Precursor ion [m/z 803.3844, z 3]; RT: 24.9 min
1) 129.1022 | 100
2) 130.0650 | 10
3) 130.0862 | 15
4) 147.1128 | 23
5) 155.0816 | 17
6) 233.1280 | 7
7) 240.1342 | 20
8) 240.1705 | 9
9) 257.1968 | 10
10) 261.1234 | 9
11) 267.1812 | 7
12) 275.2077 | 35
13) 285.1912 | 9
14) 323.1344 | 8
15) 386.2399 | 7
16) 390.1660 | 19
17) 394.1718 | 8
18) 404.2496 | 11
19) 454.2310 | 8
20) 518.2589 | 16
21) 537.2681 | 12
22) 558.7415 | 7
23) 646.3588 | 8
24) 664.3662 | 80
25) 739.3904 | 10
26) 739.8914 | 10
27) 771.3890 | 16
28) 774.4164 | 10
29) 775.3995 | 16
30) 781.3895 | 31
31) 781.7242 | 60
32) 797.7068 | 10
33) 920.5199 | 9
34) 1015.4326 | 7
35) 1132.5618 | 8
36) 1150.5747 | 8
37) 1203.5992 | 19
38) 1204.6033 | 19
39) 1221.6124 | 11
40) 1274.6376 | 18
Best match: [Acetyl]-KLGEMWNNTAADDKQPYEKK
Certainty: 90%
Modifications: acetylation on the N-terminus; Elemental formula: C105H162N28O35S; Calculated mass: 2407.1478 Da; Precursor mass error: -6.8 ppm; Share of listed intensity explained: 65%; Protein match: High mobility group protein B1 (HMGB1, P09429); Organism: Homo sapiens; Precursor neutral mass: 2407.131 Da
What each peak is: 129.10 is y1-H2O, 664.37 is y5, 275.21 is y2, 147.11 is y1, 390.17 is internal PYE, 1204.60 is y10-H2O iso1, 1203.60 is y10-H2O, 1274.64 is y11-H2O, 518.26 is internal PYEK, 775.40 is y6-NH3, 130.09 is y1-NH3, 404.25 is y3, 1221.61 is y10, 797.71 is precursor-NH3+++, 774.42 is y6-H2O, 257.20 is y2-H2O, 261.12 is internal PY, 920.52 is y7, 646.36 is y5-H2O, 1150.57 is y9, 1132.56 is y9-H2O, 386.24 is y3-H2O, 233.13 is internal PY-CO

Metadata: Biological source: Homo sapiens. Conditions of this sample: clinical group: histologically normal; time: adult; material: natural killer cells; extract: basic reversed-phase peptide fractionation; method: basic reversed-phase fractionation, LTQ Orbitrap Elite; fraction: 11. The proteins had been digested by trypsin. Frag. method: HCD.